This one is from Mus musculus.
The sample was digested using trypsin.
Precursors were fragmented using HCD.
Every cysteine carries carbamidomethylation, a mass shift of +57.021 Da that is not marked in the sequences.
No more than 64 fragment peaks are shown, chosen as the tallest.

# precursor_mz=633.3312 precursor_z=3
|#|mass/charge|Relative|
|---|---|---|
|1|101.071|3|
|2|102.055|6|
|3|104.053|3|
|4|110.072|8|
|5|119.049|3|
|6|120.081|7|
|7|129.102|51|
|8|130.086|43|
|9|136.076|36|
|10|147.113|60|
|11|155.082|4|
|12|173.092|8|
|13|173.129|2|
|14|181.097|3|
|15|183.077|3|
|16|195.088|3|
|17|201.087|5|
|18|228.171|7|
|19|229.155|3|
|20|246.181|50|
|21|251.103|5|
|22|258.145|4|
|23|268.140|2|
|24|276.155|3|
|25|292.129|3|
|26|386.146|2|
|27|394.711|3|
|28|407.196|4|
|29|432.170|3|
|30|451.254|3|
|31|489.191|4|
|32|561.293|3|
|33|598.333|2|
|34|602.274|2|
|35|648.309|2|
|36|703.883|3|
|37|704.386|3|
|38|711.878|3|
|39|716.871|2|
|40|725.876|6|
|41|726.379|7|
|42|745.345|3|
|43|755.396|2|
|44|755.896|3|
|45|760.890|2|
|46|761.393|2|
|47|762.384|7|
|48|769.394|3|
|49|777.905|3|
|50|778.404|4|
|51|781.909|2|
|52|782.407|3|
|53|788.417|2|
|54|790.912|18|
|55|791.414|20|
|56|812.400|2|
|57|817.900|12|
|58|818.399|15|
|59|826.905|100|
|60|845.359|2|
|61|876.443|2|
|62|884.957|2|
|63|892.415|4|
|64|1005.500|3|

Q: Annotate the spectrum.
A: y1 = 147.113; y2 = 246.181; b2 = 201.087; b5 = 648.309; b6 = 761.393; b9++ = 561.293; b12++ = 725.876; b13++ = 769.394; b14++ = 826.905; b15++ = 876.443; y1-H2O = 129.102; y1-NH3 = 130.086; y2-H2O = 228.171; y2-NH3 = 229.155; b2-H2O = 183.077; b12-H2O++ = 716.871; b14-H2O++ = 817.900; b14-NH3++ = 818.399; a1 = 102.055; a2 = 173.092; YQ internal = 292.129; imm Q = 101.071; imm F = 120.081; imm Y = 136.076; b12++ isotope = 726.379

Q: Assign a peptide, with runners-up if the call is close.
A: EAYQRLFGRSLESDVK
Estimated confidence: 99%
Other candidates: n/a
Looks chimeric with: MYHGIQDYDPNSPRVHLVMEK/4 at m/z 633.06, with y2 = 276.155; y3 = 407.196; b3 = 432.170; b4 = 489.191; b5 = 602.274; b7 = 845.359